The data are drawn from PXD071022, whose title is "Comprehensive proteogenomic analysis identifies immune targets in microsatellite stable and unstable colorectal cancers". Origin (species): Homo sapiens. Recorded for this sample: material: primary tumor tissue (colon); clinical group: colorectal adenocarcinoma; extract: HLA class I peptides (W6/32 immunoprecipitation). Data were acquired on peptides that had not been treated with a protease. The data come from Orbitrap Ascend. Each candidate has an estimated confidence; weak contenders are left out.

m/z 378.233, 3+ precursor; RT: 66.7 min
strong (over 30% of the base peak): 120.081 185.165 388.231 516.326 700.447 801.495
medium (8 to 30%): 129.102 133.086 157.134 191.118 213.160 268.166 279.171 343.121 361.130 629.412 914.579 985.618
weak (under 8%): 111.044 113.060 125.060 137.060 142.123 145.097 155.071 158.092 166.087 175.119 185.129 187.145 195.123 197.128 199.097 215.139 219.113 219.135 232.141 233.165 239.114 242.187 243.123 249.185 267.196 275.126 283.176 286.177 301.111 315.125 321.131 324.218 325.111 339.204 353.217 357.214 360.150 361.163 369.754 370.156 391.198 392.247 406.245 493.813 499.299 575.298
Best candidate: FAITAIKGVGR
Probability correct: 99%
Formula: C52H89N15O13
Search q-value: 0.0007
Taxon: Homo sapiens
Observed mass: 1131.677 Da
Labelled peaks: immonium F (120.081); internal AI-CO (157.134); y1-NH3 (158.092); y1 (175.119); internal AI (185.129); internal IT-CO (187.145); a2 (191.118); internal IT-H2O (197.128); internal IT (215.139); b2 (219.113); y2 (232.141); internal IK (242.187); internal AIT-H2O (268.166); internal AIT (286.177); internal AITA (357.214); y4 (388.231); y8-H2O^2+ (392.247); y5-NH3 (499.299); y5 (516.326); y6 (629.412); y7 (700.447); y8 (801.495); y9 (914.579); y10 (985.618)